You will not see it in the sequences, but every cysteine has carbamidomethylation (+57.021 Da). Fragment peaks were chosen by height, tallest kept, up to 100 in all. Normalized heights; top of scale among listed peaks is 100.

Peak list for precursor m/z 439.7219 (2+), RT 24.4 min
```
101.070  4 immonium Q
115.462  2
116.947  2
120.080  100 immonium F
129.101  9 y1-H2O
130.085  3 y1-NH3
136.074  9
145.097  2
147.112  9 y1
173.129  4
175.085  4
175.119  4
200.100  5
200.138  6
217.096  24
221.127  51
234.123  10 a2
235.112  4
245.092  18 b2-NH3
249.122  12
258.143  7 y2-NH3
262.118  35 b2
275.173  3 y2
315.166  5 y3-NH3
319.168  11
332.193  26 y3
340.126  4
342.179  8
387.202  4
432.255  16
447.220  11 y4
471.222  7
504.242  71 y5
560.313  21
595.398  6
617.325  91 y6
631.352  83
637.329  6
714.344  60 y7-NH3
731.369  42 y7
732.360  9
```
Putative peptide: FNLGDGQK
Chance of being right: 99%
PTMs: none
Chemical formula: C38H59N11O13
Monoisotopic mass: 877.4294 Da
Bond coverage: 7 of 7

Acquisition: Organism of origin: Drosophila melanogaster. Affinity purification coupled to mass spectrometry was used to identify proteins associated with four Polycomb Response Element DNA-binding factors (Combgap, Psq, Zeste and Adf1) in Drosophila. Nuclear extracts from S2 cells were immunoprecipitated with polyclonal antibodies against each factor or with non-immune rabbit IgG as a control, each in triplicate. Recorded for this sample: strain: S2 cells; material: nuclear extract; extract: immunoprecipitation eluate. The protease used was trypsin. Instrument for these spectra: Orbitrap Fusion Lumos.